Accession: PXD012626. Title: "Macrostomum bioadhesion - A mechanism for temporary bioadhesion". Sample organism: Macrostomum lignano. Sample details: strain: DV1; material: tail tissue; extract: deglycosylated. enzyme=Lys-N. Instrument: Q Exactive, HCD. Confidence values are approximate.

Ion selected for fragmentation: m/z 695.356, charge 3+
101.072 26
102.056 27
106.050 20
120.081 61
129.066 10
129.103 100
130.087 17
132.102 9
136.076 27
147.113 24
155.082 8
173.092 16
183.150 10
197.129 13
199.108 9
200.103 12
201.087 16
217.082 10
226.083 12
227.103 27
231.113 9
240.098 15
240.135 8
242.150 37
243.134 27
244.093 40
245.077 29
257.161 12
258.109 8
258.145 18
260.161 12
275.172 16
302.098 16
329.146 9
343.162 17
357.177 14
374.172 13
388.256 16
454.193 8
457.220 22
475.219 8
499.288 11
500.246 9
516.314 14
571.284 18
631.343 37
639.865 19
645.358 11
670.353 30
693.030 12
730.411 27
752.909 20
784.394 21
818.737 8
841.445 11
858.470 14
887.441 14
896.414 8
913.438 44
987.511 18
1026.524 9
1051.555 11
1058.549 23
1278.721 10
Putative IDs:
1. KQQDAVNELAEQVDQLQK, probability 0.90
PTMs: none | Elemental formula: C87H146N26O33 | Monoisotopic mass: 2083.0546 Da
Matched peaks: 101.072 [immonium Q], 102.056 [immonium E], 129.103 [y1-H2O], 130.087 [y1-NH3], 147.113 [y1], 240.135 [b2-NH3], 257.161 [b2], 258.145 [y2-NH3], 275.172 [y2], 329.146 [internal AEQ], 343.162 [internal VNE], 357.177 [internal NEL], 388.256 [y3], 457.220 [b8++], 499.288 [y4-NH3], 500.246 [b4], 516.314 [y4], 571.284 [b5], 631.343 [y5], 670.353 [b6], 730.411 [y6], 784.394 [b7], 841.445 [y7-NH3], 858.470 [y7], 896.414 [b8-NH3], 913.438 [b8], 987.511 [y8], 1026.524 [b9], 1058.549 [y9]